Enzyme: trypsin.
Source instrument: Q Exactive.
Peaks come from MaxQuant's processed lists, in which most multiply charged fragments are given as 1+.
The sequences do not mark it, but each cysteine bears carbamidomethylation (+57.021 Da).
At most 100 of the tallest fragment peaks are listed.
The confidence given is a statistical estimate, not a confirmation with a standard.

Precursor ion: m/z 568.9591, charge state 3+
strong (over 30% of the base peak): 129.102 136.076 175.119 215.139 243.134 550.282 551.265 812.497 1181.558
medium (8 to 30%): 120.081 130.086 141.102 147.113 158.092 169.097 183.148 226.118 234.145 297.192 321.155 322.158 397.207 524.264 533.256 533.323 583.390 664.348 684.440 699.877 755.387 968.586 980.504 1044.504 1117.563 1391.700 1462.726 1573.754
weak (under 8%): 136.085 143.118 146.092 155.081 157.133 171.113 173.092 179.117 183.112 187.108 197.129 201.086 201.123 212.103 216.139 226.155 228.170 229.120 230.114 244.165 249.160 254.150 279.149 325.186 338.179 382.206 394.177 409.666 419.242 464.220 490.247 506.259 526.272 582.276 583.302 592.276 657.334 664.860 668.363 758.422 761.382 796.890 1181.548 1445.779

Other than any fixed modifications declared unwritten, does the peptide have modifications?
Yes, it is modified: oxidation on M11.

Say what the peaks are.
m/z 147.113: y1
m/z 234.145: y2
m/z 397.207: y3
m/z 657.334: y5
m/z 1044.504: y9
m/z 1181.558: y10
m/z 1391.700: y12
m/z 1462.726: y13
m/z 243.134: b2
m/z 129.102: y1-H2O
m/z 130.086: y1-NH3
m/z 980.504: y9-CH4SO
m/z 1117.563: y10-CH4SO
m/z 582.276: y10-H2O++
m/z 1573.754: y14-H2O
m/z 215.139: a2
m/z 338.179: int IHS
m/z 419.242: int APIH
m/z 136.076: imm Y

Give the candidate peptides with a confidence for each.
IEAPIHSSNVM[Oxidation]LYSK
Probability correct: 99%

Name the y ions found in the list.
y1, y2, y3, y5, y9, y10, y12 and y13.

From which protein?
Large ribosomal subunit protein uL24c (RPL24, P92959), residues 129 to 143 (shared; other genes: 2).